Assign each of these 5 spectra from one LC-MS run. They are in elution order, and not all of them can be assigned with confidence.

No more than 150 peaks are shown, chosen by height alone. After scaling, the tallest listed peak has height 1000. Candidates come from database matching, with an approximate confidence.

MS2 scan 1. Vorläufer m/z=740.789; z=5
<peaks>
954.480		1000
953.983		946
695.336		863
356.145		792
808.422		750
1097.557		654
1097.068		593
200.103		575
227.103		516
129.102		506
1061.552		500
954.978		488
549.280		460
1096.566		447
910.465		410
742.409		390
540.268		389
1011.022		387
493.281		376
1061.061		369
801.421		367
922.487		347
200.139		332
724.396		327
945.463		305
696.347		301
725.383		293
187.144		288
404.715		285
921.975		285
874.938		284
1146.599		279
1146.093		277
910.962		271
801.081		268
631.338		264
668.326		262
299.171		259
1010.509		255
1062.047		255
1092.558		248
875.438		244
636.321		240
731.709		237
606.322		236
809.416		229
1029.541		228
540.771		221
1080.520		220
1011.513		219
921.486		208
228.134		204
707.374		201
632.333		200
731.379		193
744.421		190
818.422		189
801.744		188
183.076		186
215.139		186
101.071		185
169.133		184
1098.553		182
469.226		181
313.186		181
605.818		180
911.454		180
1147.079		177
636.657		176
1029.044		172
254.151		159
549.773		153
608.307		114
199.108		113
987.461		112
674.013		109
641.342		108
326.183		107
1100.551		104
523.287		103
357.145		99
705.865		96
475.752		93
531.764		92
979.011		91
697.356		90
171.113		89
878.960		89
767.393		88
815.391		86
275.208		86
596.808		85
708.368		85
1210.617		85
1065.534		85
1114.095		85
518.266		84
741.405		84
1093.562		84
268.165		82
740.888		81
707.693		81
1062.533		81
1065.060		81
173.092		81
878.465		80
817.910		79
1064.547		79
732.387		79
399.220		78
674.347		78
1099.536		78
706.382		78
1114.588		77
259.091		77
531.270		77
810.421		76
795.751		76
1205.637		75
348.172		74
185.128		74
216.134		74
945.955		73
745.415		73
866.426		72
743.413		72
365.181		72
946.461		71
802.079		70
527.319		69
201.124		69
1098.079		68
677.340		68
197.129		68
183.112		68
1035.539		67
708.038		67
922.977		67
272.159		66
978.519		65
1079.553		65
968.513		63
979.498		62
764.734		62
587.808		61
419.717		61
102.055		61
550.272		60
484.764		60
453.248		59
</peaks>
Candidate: QSKPVTTPEEIAQVATISANGDKEIGNIISDAM(+15.99)KK
Posterior probability: 99%
Not ruled out: none in contention
Marked peaks: 954.48 is y18++ isotope | 953.98 is y18++ | 695.34 is y6 | 356.15 is internal-PEE | 808.42 is y7 | 1097.07 is y21++ isotope | 200.10 is internal-AQ | 227.10 is internal-PE | 129.10 is y1-H2O | 954.98 is y18++ 2nd isotope | 549.28 is b10++ | 1096.57 is y21++ | 910.47 is y17++ | 742.41 is b7 | 540.27 is b10-H2O++ | 493.28 is y4 | 1061.06 is y20++ | 200.14 is internal-QV-CO | 724.40 is b7-H2O | 945.46 is y18-NH3++ | 725.38 is b7-NH3 | 187.14 is internal-TI-CO | 404.72 is y7++ | 921.98 is y18-CH4SO++ | 874.94 is y16++ | 1146.60 is y22++ isotope | 1146.09 is y22++ | 910.96 is y17++ isotope | 631.34 is y6-CH4SO | 668.33 is internal-PEEIAQ | 299.17 is internal-AQV | 1010.51 is y19++ | 1092.56 is y10 | 875.44 is y16++ isotope | 636.32 is y18+++ | 731.71 is y21+++ isotope | 606.32 is b11++ isotope | 809.42 is y15-NH3++ | 1029.54 is y20-CH4SO++ isotope | 540.77 is b10-H2O++ isotope | 1080.52 is b10-NH3 | 228.13 is internal-QV | 632.33 is b12-H2O++ | 731.38 is y21+++ | 744.42 is y7-CH4SO | 215.14 is internal-TI | 101.07 is a1 | 169.13 is internal-PV-CO | 469.23 is internal-PEEI | 313.19 is internal-SKP | 605.82 is b11++ | 636.66 is y18+++ isotope | 1029.04 is y20-CH4SO++ | 254.15 is internal-VAT-H2O | 608.31 is y5 | 199.11 is internal-TP | 674.01 is y19+++ | 641.34 is b12++ | 326.18 is b3-H2O | 523.29 is b5-NH3 | 357.15 is internal-PEE isotope | 475.75 is b9-H2O++ | 171.11 is internal-VA | 878.96 is y17-CH4SO++ isotope | 275.21 is y2 | 596.81 is b11-H2O++ | 1210.62 is b11 | 1114.10 is y22-CH4SO++ | 1093.56 is y10 isotope | 707.69 is y20+++ | 173.09 is internal-AT | 878.47 is y17-CH4SO++ | 817.91 is y15++ | 399.22 is internal-PVTT | 674.35 is y19+++ isotope | 1114.59 is y22-CH4SO++ isotope | 259.09 is internal-EE | 1205.64 is y11 | 348.17 is y6++ | 185.13 is internal-IA | 216.13 is internal-SK | 866.43 is y16-NH3++ | 743.41 is b7 isotope | 201.12 is internal-VT | 677.34 is y6-H2O | 197.13 is internal-PV | 183.11 is internal-VT-H2O | 1035.54 is y9 | 272.16 is internal-VAT | 978.52 is y19-CH4SO++ | 1079.55 is b10-H2O | 968.51 is b9 | 102.06 is immonium E | 484.76 is b9++

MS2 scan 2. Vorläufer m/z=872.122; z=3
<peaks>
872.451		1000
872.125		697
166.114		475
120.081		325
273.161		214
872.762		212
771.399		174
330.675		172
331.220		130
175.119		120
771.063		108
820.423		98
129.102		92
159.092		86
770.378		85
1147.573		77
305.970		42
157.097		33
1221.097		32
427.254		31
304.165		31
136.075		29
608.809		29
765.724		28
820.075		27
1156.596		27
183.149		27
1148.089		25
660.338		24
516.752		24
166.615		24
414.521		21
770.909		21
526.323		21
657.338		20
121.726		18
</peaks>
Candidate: GVFPLLYREPPEAIWADDVDRR
Posterior probability: 90%
Not ruled out: none in contention
Marked peaks: 166.11 is y2++ | 120.08 is immonium F | 273.16 is y4++ | 771.40 is y19+++ isotope | 330.68 is y5++ | 331.22 is y2 | 175.12 is y1 | 771.06 is y19+++ | 129.10 is a2 | 159.09 is immonium W | 770.38 is y13++ | 1147.57 is y19-NH3++ | 157.10 is b2 | 304.17 is b3 | 136.08 is immonium Y | 608.81 is y10++ | 660.34 is y5 | 516.75 is y8++ | 166.62 is y2++ isotope

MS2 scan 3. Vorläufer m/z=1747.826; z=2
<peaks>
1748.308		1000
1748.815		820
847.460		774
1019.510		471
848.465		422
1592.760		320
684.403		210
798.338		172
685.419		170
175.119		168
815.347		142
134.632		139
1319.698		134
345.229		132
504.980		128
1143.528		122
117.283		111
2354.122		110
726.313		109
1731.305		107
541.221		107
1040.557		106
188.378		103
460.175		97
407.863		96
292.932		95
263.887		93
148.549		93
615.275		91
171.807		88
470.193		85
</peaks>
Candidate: AEGSDVANAVLDGADC(+57.02)IMLSGETAKGDYPLEAVR
Posterior probability: 60%
Not ruled out: none in contention
Marked peaks: 847.46 is y7 | 1019.51 is y9 | 848.47 is y7 isotope | 684.40 is y6 | 798.34 is b9-NH3 | 175.12 is y1 | 815.35 is b9 | 1319.70 is y12 | 345.23 is y3 | 726.31 is b8-H2O | 541.22 is b6-H2O | 460.18 is b5

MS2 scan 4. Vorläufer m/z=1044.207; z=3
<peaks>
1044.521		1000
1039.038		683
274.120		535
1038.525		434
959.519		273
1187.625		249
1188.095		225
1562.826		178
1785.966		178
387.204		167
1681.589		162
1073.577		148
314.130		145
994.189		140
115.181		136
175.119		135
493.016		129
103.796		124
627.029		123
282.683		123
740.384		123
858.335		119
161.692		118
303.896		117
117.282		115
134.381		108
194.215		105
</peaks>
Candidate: LC(+57.02)LEQLGLQPSESIFLDDLGTNLKEAAR
Posterior probability: 90%
Not ruled out: none in contention
Marked peaks: 274.12 is b2 | 1038.53 is y19++ | 959.52 is y9 | 1187.63 is y11 | 1562.83 is y14 | 387.20 is b3 | 314.13 is internal-PSE | 175.12 is y1

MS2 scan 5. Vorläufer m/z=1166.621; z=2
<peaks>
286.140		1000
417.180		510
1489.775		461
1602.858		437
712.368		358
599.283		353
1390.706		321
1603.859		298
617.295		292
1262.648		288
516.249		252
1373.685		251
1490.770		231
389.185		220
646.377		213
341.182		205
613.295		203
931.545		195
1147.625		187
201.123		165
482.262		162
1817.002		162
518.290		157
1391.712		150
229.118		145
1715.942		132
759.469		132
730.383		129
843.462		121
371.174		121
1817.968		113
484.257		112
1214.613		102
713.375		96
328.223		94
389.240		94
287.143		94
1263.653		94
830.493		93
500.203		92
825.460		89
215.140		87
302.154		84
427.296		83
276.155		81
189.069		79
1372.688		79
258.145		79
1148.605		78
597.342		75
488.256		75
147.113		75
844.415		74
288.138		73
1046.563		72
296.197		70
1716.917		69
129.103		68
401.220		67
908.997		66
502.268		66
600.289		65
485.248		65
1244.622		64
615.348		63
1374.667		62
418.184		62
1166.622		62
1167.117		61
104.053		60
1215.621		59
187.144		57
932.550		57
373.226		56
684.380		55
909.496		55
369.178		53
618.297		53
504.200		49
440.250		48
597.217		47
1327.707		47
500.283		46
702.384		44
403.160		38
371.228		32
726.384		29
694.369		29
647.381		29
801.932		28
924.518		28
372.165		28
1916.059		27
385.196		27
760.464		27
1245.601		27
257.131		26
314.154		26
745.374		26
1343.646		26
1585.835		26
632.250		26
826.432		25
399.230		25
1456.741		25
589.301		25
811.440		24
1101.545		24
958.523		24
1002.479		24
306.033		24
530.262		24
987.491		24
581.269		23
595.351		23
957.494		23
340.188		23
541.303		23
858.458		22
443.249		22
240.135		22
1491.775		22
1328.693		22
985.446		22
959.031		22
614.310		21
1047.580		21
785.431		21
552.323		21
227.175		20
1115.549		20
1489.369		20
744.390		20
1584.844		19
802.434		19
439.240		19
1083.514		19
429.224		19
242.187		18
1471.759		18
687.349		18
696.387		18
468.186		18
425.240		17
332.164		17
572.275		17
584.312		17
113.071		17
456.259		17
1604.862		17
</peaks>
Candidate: DLGMVTILVQDTDTALKELEK
Posterior probability: 99%
Not ruled out: none in contention
Marked peaks: 286.14 is b3 | 417.18 is b4 | 1489.78 is y13 | 1602.86 is y14 | 712.37 is b7-H2O | 599.28 is b6-H2O | 1390.71 is y12 | 1603.86 is y14 isotope | 617.30 is b6 | 1262.65 is y11 | 516.25 is b5 | 1373.69 is y12-NH3 | 1490.77 is y13 isotope | 389.19 is a4 | 646.38 is y5 | 931.55 is y8 | 1147.63 is y10 | 201.12 is a2 | 1817.00 is y16 | 1391.71 is y12 isotope | 229.12 is b2 | 1715.94 is y15 | 730.38 is b7 | 843.46 is b8 | 713.38 is b7-H2O isotope | 328.22 is internal-TIL | 389.24 is y3 | 287.14 is b3 isotope | 1263.65 is y11 isotope | 830.49 is y7 | 825.46 is b8-H2O | 215.14 is internal-TI | 302.15 is internal-LGM | 276.16 is y2 | 189.07 is internal-GM | 1372.69 is y12-H2O | 258.15 is a3 | 488.26 is a5 | 147.11 is y1 | 288.14 is internal-GMV | 129.10 is y1-H2O | 401.22 is internal-LGMV | 909.00 is y16++ | 600.29 is b6-H2O isotope | 418.18 is b4 isotope | 1166.62 is parent++ | 1167.12 is parent++ isotope | 104.05 is immonium M | 187.14 is internal-TI-CO | 932.55 is y8 isotope | 909.50 is y16++ isotope | 618.30 is b6 isotope | 702.38 is a7 | 371.23 is y3-H2O | 647.38 is y5 isotope | 801.93 is y14++ | 924.52 is b9-H2O | 1916.06 is y17 | 314.15 is internal-MVT-H2O | 1585.84 is y14-NH3 | 589.30 is a6 | 1491.78 is y13 2nd isotope | 227.18 is internal-IL | 1584.84 is y14-H2O | 802.43 is y14++ isotope | 242.19 is internal-LK | 1471.76 is y13-H2O | 687.35 is y12-NH3++ | 332.16 is internal-MVT | 1604.86 is y14 2nd isotope

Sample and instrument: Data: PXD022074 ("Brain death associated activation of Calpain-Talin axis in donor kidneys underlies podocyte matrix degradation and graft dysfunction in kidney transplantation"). Taxonomy: Homo sapiens. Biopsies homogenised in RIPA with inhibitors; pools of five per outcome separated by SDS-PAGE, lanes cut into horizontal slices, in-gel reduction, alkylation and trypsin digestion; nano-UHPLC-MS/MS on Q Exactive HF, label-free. Recorded for this sample: run type: fraction series; material: kidney cortex biopsy, pooled; fraction: gel slice 12. Cleavage enzyme: trypsin. Measurements were performed with Q Exactive HF as the instrument.